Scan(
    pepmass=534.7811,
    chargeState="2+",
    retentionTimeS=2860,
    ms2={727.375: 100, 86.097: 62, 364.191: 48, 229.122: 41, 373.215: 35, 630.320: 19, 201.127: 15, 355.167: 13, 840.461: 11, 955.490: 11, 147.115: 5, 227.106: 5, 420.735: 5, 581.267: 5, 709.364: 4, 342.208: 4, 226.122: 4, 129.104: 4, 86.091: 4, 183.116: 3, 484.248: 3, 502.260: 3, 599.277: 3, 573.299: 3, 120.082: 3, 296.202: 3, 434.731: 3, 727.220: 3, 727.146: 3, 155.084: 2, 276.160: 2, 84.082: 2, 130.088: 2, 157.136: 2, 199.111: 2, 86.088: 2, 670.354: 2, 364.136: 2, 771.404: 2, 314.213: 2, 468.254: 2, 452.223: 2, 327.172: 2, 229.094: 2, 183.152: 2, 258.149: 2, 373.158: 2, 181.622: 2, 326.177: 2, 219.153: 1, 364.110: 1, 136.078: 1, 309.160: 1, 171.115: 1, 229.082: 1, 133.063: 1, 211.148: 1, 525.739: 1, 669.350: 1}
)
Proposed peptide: IDLPGAEPEK, secure, 99%
Formula: C47H77N11O17
Calculated mass: 1067.5499 Da
Intensity explained: 89%
Bond coverage: 9 of 9
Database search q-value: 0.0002
Protein: Translation factor GUF1 homolog, chloroplastic (At5g08650, Q9FNM5)
Position in protein: 214-223
Neutral mass: 1067.548 Da
Residues whose order the peaks leave open: none
Explained peaks: immonium K-NH3 (84.08) | immonium L/I (86.10) | y1-H2O (129.10) | y1-NH3 (130.09) | y1 (147.12) | internal-PG (155.08) | internal-LP-CO (183.15) | internal-EP-CO (199.11) | a2 (201.13) | internal-LP (211.15) | internal-PGA (226.12) | internal-EP (227.11) | b2 (229.12) | y2-H2O (258.15) | y2 (276.16) | a3 (314.21) | internal-DLP (326.18) | b3 (342.21) | internal-PGAE (355.17) | y7^2+ (364.19) | y3 (373.22) | y8^2+ (420.74) | internal-PGAEP (452.22) | y4-H2O (484.25) | y4 (502.26) | y5 (573.30) | internal-PGAEPE (581.27) | y6 (630.32) | y7-H2O (709.36) | y7 (727.38) | y8 (840.46) | y9 (955.49)

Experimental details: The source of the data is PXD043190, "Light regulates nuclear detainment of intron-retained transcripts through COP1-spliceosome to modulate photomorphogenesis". Sample species: Arabidopsis thaliana. Sample details: genotype: DCS3 overexpression (HA tag); treatment: immunoprecipitation bait DCS3 (HA tag). Proteins were subjected to digestion with trypsin. Acquisition: HCD on Orbitrap Fusion.